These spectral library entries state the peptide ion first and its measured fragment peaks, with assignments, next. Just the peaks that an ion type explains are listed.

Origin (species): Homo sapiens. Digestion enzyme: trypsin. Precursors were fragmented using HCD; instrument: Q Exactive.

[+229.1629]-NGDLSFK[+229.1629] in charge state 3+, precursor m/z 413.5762
120.081 = 343 <imm F>
230.170 = 316 <cleaved tag>
344.213 = 84 <b1>
359.249 = 24 <y1-NH3>
373.239 = 25 <a2>
376.275 = 699 <y1>
401.234 = 143 <b2>
499.234 = 35 <b3-NH3>
516.261 = 999 <b3>
523.344 = 318 <y2>
592.365 = 12 <y3-H2O>
601.350 = 57 <a4>
610.375 = 120 <y3>
629.344 = 136 <b4>
688.385 = 37 <a5>
698.367 = 86 <b5-H2O>
716.376 = 37 <b5>
Probability: 99%

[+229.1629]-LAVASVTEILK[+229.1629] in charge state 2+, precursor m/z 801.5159
230.170 = 999 <cleaved tag>
315.260 = 244 <a1>
343.255 = 534 <b1>
344.181 = 27 <TEI internal>
376.276 = 569 <y1>
386.297 = 85 <a2>
414.292 = 772 <b2>
485.366 = 100 <a3>
489.360 = 356 <y2>
513.361 = 510 <b3>
556.402 = 22 <a4>
584.398 = 308 <b4>
602.444 = 237 <y3>
643.433 = 22 <a5>
653.418 = 85 <b5-H2O>
671.431 = 289 <b5>
731.486 = 109 <y4>
752.485 = 121 <b6-H2O>
770.501 = 139 <b6>
792.512 = 42 <precursor-H2O 2+>
832.536 = 221 <y5>
853.537 = 37 <b7-H2O>
871.547 = 105 <b7>
931.608 = 37 <y6>
972.590 = 28 <a8>
982.581 = 94 <b8-H2O>
1000.590 = 296 <b8>
1018.637 = 282 <y7>
1089.676 = 240 <y8>
1113.674 = 133 <b9>
1188.740 = 100 <y9>
1259.780 = 160 <y10>
Probability: 99%

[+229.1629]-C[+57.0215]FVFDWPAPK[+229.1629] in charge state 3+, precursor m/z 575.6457
120.081 = 104 <imm F>
141.102 = 133 <PA-CO internal>
159.092 = 556 <imm W>
169.097 = 88 <PA internal>
230.170 = 234 <cleaved tag>
237.167 = 181 <y2 2+>
263.102 = 40 <FD internal>
274.118 = 21 <DW-CO internal>
302.113 = 16 <DW internal>
355.176 = 11 <WPA internal>
362.206 = 64 <a1>
376.275 = 277 <y1>
390.200 = 222 <b1>
455.318 = 13 <y2-H2O>
473.328 = 999 <y2>
509.274 = 103 <a2>
526.354 = 18 <y3-H2O>
537.268 = 299 <b2>
544.365 = 120 <y3>
608.341 = 72 <a3>
636.337 = 268 <b3>
641.418 = 159 <y4>
755.411 = 19 <a4>
783.406 = 74 <b4>
898.432 = 588 <b5>
1056.513 = 43 <a6>
1084.505 = 22 <b6>
Probability: 99%

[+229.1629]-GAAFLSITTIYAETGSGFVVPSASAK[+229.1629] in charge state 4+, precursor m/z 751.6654
120.081 = 172 <imm F>
136.076 = 87 <imm Y>
157.097 = 73 <PS-CO internal>
159.077 = 18 <TG internal>
167.081 = 83 <PS-H2O internal>
169.133 = 35 <VP-CO internal>
173.129 = 45 <LS-CO internal>
185.092 = 122 <PS internal>
197.129 = 40 <VP internal>
201.124 = 43 <LS internal>
207.113 = 35 <YA-CO internal>
230.170 = 211 <cleaved tag>
235.108 = 61 <YA internal>
238.119 = 50 <PSA-H2O internal>
256.129 = 40 <PSA internal>
284.161 = 64 <VPS internal>
292.129 = 38 <SGF internal>
304.166 = 67 <GFV internal>
358.229 = 18 <b2>
364.150 = 45 <YAE internal>
376.276 = 278 <y1>
386.234 = 55 <y6-H2O 2+>
395.237 = 167 <y6 2+>
429.266 = 95 <b3>
444.770 = 19 <y7 2+>
447.313 = 173 <y2>
534.345 = 300 <y3>
548.339 = 17 <a4>
576.334 = 308 <b4>
605.383 = 146 <y4>
661.423 = 18 <a5>
674.401 = 17 <y5-H2O>
689.419 = 298 <b5>
692.414 = 244 <y5>
758.440 = 422 <b6-H2O>
771.459 = 133 <y6-H2O>
776.450 = 501 <b6>
789.467 = 999 <y6>
871.522 = 115 <b7-H2O>
888.539 = 103 <y7>
889.539 = 157 <b7>
972.573 = 36 <b8-H2O>
987.602 = 33 <y8>
990.582 = 79 <b8>
1073.622 = 161 <b9-H2O>
1091.630 = 68 <b9>
1186.701 = 96 <b10-H2O>
1204.708 = 62 <b10>
1367.777 = 19 <b11>
Probability: 99%

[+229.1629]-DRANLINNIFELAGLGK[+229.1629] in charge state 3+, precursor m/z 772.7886
120.081 = 135 <imm F>
200.140 = 33 <NL-CO internal>
228.135 = 25 <NL internal>
229.093 = 36 <NN internal>
230.170 = 261 <cleaved tag>
242.150 = 34 <b2-H2O 2+>
249.124 = 27 <FE-CO internal>
277.118 = 75 <FE internal>
342.178 = 33 <INN internal>
343.693 = 34 <b4 2+>
345.198 = 37 <b1>
376.276 = 248 <y1>
400.235 = 27 <b5 2+>
433.298 = 476 <y2>
456.777 = 65 <b6 2+>
513.799 = 253 <b7 2+>
546.382 = 131 <y3>
562.307 = 102 <b8-NH3 2+>
570.820 = 999 <b8 2+>
603.404 = 545 <y4>
618.848 = 43 <b9-NH3 2+>
627.362 = 391 <b9 2+>
669.352 = 60 <b4-NH3>
674.440 = 400 <y5>
692.385 = 36 <b10-NH3 2+>
700.896 = 201 <b10 2+>
756.906 = 59 <b11-NH3 2+>
765.418 = 460 <b11 2+>
782.438 = 62 <b5-NH3>
787.525 = 166 <y6>
799.464 = 54 <b5>
821.962 = 45 <b12 2+>
884.550 = 45 <a6>
895.523 = 39 <b6-NH3>
898.558 = 35 <y7-H2O>
912.549 = 47 <b6>
916.572 = 100 <y7>
1026.591 = 87 <b7>
1063.636 = 132 <y8>
1112.638 = 60 <a8>
1123.608 = 54 <b8-NH3>
1140.633 = 223 <b8>
1225.718 = 110 <a9>
1253.715 = 57 <b9>
1372.784 = 29 <a10>
1400.783 = 23 <b10>
1501.829 = 42 <a11>
1529.830 = 45 <b11>
Probability: 99%

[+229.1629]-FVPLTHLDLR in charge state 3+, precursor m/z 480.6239
120.081 = 89 <imm F>
158.092 = 41 <y1-NH3>
175.119 = 210 <y1>
211.119 = 17 <TH-CO internal>
223.155 = 50 <HL-CO internal>
230.170 = 240 <cleaved tag>
239.114 = 75 <TH internal>
251.150 = 67 <HL internal>
271.176 = 71 <y2-NH3>
288.203 = 861 <y2>
327.190 = 95 <y5 2+>
349.243 = 106 <a1>
352.199 = 21 <LTH internal>
366.176 = 46 <HLD internal>
377.239 = 466 <b1>
386.204 = 20 <y3-NH3>
403.230 = 87 <y3>
448.312 = 143 <a2>
467.226 = 21 <THLD internal>
476.307 = 999 <b2>
499.287 = 11 <y4-NH3>
516.315 = 104 <y4>
573.359 = 55 <b3>
653.373 = 122 <y5>
658.448 = 64 <a4>
686.444 = 121 <b4>
754.420 = 100 <y6>
769.481 = 60 <b5-H2O>
787.491 = 68 <b5>
867.504 = 26 <y7>
964.563 = 33 <y8>
Probability: 99%